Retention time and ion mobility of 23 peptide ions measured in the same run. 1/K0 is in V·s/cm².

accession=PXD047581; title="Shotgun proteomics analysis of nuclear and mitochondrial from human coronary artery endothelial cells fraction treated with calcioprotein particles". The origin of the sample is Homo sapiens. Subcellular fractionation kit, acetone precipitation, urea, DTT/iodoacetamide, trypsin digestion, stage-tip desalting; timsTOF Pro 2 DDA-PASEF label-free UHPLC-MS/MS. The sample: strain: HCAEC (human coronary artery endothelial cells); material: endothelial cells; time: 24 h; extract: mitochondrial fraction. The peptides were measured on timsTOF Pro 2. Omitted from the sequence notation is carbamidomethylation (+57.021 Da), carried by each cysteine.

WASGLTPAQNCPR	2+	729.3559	17.9	0.968
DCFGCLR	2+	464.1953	17.2	0.800
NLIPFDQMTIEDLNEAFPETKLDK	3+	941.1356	50.9	1.002
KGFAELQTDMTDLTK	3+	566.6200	31.7	0.822
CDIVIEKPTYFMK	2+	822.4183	31.4	1.067
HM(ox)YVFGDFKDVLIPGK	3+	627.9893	38.6	0.915
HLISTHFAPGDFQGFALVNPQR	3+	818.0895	40.9	0.956
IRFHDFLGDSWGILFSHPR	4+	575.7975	46.6	0.871
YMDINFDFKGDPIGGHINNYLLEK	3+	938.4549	45.2	1.002
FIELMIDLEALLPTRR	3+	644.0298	53.0	0.927
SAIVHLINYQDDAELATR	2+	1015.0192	33.0	1.182
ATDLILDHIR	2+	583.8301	25.9	0.913
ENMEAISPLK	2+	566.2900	23.0	0.878
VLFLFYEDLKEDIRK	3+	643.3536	42.5	0.880
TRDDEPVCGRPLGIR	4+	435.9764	14.0	0.778
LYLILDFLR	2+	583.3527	52.2	0.918
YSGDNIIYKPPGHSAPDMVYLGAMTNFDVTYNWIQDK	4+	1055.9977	49.9	1.117
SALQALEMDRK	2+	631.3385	18.0	0.950
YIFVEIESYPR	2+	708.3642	38.9	0.981
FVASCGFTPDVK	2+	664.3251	25.3	0.940
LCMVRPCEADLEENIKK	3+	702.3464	23.3	0.958
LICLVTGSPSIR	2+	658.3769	32.4	0.940
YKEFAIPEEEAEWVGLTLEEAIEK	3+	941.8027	52.5	1.030